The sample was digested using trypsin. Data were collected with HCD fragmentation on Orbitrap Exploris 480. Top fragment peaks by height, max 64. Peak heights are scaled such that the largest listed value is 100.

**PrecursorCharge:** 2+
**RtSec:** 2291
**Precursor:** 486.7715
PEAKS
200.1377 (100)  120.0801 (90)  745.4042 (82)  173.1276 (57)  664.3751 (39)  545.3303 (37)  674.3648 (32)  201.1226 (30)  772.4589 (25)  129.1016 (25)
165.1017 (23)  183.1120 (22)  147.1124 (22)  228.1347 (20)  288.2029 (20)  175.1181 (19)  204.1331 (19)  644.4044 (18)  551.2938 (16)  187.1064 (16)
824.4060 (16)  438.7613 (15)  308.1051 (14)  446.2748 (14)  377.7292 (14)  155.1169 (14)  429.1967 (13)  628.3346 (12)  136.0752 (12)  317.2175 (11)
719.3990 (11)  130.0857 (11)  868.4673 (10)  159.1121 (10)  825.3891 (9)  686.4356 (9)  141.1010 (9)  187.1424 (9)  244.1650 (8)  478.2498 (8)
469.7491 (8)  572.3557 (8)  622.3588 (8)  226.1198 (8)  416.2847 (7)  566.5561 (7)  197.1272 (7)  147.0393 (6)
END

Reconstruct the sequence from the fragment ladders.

A precursor at m/z 486.7715 with charge 2+ means a neutral mass of 971.528 Da.

y series (read from the C-terminus; start 19.018, water plus a proton):
y1 147.1124: +128.0946 = K
y2 204.1331: +57.0207 = G
y3 317.2175: +113.0844 = L/I
y4 416.2847: +99.0672 = V
y5 545.3303: +129.0456 = E
y6 674.3648: +129.0345 = E
y7 745.4042: +71.0394 = A
Spacing between the final y ion and MH+: 227.13 = possibly A + R, or L/I + N, or Q + V

Result: <gap 227.13>AEEVLGK, incomplete where a mass is shown. L stands for leucine or isoleucine, which have the same mass.

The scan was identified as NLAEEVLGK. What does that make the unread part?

227.13 Da is NL, whose residues add up to 227.127.
Calculated mass 971.529 Da; observed 971.528 Da.

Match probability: 99%
Assignments: 129.1016 is y1-H2O | 130.0857 is y1-NH3 | 147.1124 is y1 | 187.1064 is y2-NH3 | 200.1377 is a2 | 204.1331 is y2 | 228.1347 is b2 | 317.2175 is y3 | 416.2847 is y4 | 429.1967 is internal AEEV | 478.2498 is precursor-NH3++ | 545.3303 is y5 | 674.3648 is y6 | 745.4042 is y7